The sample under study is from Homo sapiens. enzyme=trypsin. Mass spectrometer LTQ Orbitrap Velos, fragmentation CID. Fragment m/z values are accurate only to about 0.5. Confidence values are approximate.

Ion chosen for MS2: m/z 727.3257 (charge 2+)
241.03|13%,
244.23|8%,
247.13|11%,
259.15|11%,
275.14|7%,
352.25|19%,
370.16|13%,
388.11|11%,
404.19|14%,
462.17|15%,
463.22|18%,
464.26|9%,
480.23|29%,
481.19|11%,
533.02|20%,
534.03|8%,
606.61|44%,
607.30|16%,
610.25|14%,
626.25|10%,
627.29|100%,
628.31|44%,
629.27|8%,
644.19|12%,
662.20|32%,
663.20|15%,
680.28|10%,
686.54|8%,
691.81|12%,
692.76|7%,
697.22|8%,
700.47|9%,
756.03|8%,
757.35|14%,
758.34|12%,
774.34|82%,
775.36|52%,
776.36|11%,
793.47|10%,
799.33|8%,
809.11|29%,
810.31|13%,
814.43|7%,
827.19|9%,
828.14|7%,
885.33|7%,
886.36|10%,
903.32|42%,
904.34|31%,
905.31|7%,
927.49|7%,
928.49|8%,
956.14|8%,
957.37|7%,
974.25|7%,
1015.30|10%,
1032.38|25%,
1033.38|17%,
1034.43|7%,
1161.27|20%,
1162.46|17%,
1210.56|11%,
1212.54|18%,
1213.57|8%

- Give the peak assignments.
  * 352.25 = y3+
* 480.23 = y4+
* 627.29 = y5+
* 774.34 = y6+
* 903.32 = y7+
* 1032.38 = y8+
* 1161.27 = y9+
* 680.28 = b5+
* 827.19 = b6+
* 974.25 = b7+
* 462.17 = y4-H2O+
* 463.22 = y4-NH3+
* 610.25 = y5-NH3+
* 757.35 = y6-NH3+
* 885.33 = y7-H2O+
* 886.36 = y7-NH3+
* 275.14 = b2-H2O+
* 404.19 = b3-H2O+
* 533.02 = b4-H2O+
* 662.20 = b5-H2O+
* 809.11 = b6-H2O+
* 956.14 = b7-H2O+
* 799.33 = a6+
* 481.19 = y4+ M+1
* 534.03 = b4-H2O+ M+1
* 628.31 = y5+ M+1
* 663.20 = b5-H2O+ M+1
* 775.36 = y6+ M+1
* 904.34 = y7+ M+1
* 1033.38 = y8+ M+1
* 1162.46 = y9+ M+1

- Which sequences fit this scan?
  EYEEEFFQNSK[+4.0251]
Confidence: very high, 99%

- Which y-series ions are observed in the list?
  y3, y4, y5, y6, y7, y8 and y9.

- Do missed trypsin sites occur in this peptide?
  No.

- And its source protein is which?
  Dynamin-like GTPase OPA1, mitochondrial (OPA1, O60313), residues 517 to 527.

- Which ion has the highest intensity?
  The peak at m/z 627.29 is y5+: the last 5 residues (FQNSK), charge 1+.